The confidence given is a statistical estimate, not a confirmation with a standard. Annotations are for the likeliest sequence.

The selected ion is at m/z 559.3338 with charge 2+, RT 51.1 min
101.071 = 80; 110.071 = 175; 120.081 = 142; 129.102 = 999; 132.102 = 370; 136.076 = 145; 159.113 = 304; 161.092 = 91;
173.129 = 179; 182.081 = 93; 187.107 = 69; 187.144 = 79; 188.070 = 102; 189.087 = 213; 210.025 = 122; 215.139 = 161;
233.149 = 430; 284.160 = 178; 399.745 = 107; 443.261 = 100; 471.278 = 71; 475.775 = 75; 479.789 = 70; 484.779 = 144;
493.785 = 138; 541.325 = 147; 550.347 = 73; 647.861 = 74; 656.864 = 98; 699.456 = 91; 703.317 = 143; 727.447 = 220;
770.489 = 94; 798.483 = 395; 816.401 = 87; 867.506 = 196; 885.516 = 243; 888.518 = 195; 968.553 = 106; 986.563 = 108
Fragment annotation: 233.149 = y2, 798.483 = b7, 132.102 = y1, 885.516 = b8, 727.447 = b6, 189.087 = internal-ST, 867.506 = b8-H2O, 888.518 = y8, 215.139 = y2-H2O, 484.779 = b9-H2O++, 493.785 = b9++, 986.563 = b9, 399.745 = b7++, 968.553 = b9-H2O, 443.261 = b8++, 770.489 = a7, 699.456 = a6, 161.092 = internal-ST-CO
Proposed peptide: TKDRLLASTL [high, 99%]
Cleavages seen: 5 of 9
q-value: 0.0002
Protein: Bcl-2-associated transcription factor 1 (BCLAF1, Q9NYF8)
Protein positions: 566-575
Protein's organism: Homo sapiens
Measured neutral mass: 1116.653 Da

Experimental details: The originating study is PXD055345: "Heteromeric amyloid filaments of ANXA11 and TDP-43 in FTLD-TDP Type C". This sample is of Homo sapiens origin. Experimental condition: material: prefrontal cortex, sarkosyl-insoluble filament extract; clinical group: FTLD-TDP type C; extract: sarkosyl-insoluble, chymotrypsin digest; fraction: 3. enzyme=chymotrypsin. Spectra from Q Exactive Plus, fragmentation method HCD.